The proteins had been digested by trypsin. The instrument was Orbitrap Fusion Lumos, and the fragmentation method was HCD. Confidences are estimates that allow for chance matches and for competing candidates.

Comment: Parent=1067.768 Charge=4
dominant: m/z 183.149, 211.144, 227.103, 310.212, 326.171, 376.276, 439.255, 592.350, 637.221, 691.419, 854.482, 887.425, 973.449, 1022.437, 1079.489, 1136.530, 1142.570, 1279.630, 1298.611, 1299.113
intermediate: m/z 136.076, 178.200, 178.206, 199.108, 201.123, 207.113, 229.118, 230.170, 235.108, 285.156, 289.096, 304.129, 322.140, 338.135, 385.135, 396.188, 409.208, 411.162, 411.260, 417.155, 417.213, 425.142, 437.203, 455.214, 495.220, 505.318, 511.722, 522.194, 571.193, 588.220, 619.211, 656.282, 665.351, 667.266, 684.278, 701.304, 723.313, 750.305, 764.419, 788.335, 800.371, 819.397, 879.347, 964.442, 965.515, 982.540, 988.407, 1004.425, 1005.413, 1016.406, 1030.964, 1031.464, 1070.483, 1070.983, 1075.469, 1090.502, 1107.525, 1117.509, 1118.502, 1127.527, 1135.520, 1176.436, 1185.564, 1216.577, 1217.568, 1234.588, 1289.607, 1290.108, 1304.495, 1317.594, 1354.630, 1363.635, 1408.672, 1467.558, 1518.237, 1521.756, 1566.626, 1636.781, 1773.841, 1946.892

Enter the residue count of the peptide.
The peptide is 35 residues long.

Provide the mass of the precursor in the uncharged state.
4267.043 Da, i.e. (m/z − 1.00728) × 4.

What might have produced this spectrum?
YASIC[+57.0215]QQNGLVPIVEPEVLPDGDHDLEHC[+57.0215]QYVSEK[+229.1629] - 0.99

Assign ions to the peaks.
* 1079.489 = y16²⁺
* 592.350 = y3
* 227.103 = internal EP
* 183.149 = internal PI-CO
* 326.171 = internal VEP
* 1299.113 = y20²⁺ isotope
* 211.144 = internal PI
* 439.255 = internal PIVE
* 1142.570 = y7
* 1279.630 = y8
* 973.449 = y14²⁺
* 691.419 = y4
* 887.425 = y12²⁺
* 854.482 = y5
* 310.212 = internal LVP
* 376.276 = y1
* 1298.611 = y20²⁺
* 637.221 = internal PDGDHD
* 1022.437 = b9
* 982.540 = y6
* 1070.983 = y16-NH3²⁺
* 1135.520 = b10
* 1408.672 = y9
* 1234.588 = b11
* 230.170 = tag ion
* 1521.756 = y10
* 1070.483 = y16-H2O²⁺
* 199.108 = internal EP-CO
* 289.096 = internal C[+57.0215]Q
* 505.318 = y2
* 304.129 = b3-H2O
* 1290.108 = y20-NH3²⁺
* 417.155 = internal C[+57.0215]QQ
* 1217.568 = b11-NH3
* 1118.502 = b10-NH3
* 229.118 = internal VE
* 235.108 = b2
* 1031.464 = y15²⁺ isotope
* 1354.630 = y21-NH3²⁺
* 1185.564 = y18²⁺
* 1636.781 = y11
* 1005.413 = b9-NH3
* 322.140 = b3
* 1127.527 = y17-NH3²⁺
* 1216.577 = b11-H2O
* 136.076 = immonium Y
* 1117.509 = b10-H2O
* 1107.525 = a10
* 1773.841 = y12
* 522.194 = internal PDGDH
* 385.135 = internal PDGD
* 285.156 = internal NGL
* 425.142 = internal DGDH
* 965.515 = y6-NH3
* 207.113 = a2
* 455.214 = internal VEPE
* 1289.607 = y20-H2O²⁺
* 1030.964 = y15²⁺
* 495.220 = internal HDLE
* 665.351 = internal PIVEPE
* 417.213 = b4-H2O
* 964.442 = y14-H2O²⁺
* 1004.425 = b9-H2O
* 201.123 = internal SI
* 1946.892 = b34²⁺
* 723.313 = b6

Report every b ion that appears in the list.
b2, b3, b6, b9, b10, b11 and b34.